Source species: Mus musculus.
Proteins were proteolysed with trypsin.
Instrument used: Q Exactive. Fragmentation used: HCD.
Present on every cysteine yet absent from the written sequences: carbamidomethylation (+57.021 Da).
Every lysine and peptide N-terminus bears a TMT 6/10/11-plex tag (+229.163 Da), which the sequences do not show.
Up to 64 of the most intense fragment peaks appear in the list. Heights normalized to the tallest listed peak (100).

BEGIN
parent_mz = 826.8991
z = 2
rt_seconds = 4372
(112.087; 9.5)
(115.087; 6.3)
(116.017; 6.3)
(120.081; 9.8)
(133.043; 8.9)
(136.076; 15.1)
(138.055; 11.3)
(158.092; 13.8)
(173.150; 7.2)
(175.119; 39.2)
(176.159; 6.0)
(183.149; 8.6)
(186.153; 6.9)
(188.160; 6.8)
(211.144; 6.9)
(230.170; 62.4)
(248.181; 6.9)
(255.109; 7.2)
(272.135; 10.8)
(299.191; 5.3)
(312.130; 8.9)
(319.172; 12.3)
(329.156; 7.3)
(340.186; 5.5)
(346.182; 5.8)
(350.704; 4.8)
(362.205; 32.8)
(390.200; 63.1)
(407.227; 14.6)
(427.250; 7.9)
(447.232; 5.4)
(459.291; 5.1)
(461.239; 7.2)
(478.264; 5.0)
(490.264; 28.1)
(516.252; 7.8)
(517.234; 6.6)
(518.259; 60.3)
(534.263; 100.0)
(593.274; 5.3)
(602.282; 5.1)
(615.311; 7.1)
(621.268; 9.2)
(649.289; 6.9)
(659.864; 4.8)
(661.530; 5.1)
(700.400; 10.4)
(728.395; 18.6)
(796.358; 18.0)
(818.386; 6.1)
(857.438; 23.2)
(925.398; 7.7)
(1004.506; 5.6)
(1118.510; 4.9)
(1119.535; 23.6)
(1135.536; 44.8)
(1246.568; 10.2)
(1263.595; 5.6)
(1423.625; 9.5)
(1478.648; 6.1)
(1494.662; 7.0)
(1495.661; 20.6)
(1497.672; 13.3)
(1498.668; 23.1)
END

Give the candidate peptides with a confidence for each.
CQPIEFDSTGNR [high]

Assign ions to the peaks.
112.087 [imm. R-NH3] | 120.081 [imm. F] | 133.043 [imm. C(cam)] | 158.092 [y1-NH3] | 175.119 [y1] | 183.149 [PI-CO internal] | 211.144 [PI internal] | 230.170 [intact tag] | 272.135 [y2-NH3] | 329.156 [y3-NH3] | 340.186 [PIE internal] | 346.182 [y3] | 362.205 [a1] | 390.200 [b1] | 447.232 [y4] | 490.264 [a2] | 516.252 [y5-H2O] | 517.234 [y5-NH3] | 518.259 [b2] | 534.263 [y5] | 602.282 [PIEFD internal] | 615.311 [b3] | 649.289 [y6] | 700.400 [a4] | 728.395 [b4] | 796.358 [y7] | 818.386 [precursor-NH3++] | 857.438 [b5] | 925.398 [y8] | 1004.506 [b6] | 1118.510 [y10-NH3] | 1119.535 [b7] | 1135.536 [y10] | 1246.568 [y11-NH3] | 1263.595 [y11]

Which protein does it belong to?
Integrin alpha-V (Itgav, P43406), residues 97 to 108.

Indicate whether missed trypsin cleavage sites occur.
There are none.

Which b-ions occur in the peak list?
b1, b2, b3, b4, b5, b6 and b7.

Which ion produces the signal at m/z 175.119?
For m/z 175.119, the assignment is y1: the last residue (R), charge 1+.